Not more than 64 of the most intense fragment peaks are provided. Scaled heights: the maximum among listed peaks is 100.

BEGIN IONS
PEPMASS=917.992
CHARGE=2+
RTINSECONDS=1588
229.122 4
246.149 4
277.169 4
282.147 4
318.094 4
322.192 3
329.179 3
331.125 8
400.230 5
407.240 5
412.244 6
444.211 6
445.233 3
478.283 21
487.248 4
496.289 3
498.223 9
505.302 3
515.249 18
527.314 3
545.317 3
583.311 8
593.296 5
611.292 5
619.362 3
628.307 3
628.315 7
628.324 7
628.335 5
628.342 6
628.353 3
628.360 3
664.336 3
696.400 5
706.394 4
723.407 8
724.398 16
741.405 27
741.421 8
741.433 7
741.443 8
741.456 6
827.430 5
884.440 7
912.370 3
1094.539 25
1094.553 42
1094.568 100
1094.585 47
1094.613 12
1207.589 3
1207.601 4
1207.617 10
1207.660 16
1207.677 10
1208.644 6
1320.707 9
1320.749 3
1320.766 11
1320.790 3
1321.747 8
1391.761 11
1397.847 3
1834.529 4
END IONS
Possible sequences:
1) DTNLALLPIGYADGVFR [0.99]
Intensity explained: 42%; Backbone bonds with an ion: 10 of 16; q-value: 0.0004; Order not fixed by the main ion series: D1-N3, P8-I9, G10-Y11, G14-V15, F16-R17
Peak annotations: 322.19 y2+ | 478.28 y4+ | 593.30 y5+ | 664.34 y6+ | 884.44 y8+ | 1094.57 y10+ | 1207.66 y11+ | 1320.75 y12+ | 1391.76 y13+ | 696.40 y13++ | 331.13 b3+ | 444.21 b4+ | 515.25 b5+ | 628.34 b6+ | 741.42 b7+ | 498.22 b5-NH3+ | 611.29 b6-NH3+ | 723.41 b7-H2O+ | 724.40 b7-NH3+

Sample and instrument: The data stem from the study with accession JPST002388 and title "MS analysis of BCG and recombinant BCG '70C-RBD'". The sample: organism: Mycobacterium bovis BCG; medium: Sauton medium; extract: SDS-PAGE gel band, in-gel trypsin digest. The digestion used trypsin. Data were collected on TripleTOF 5600.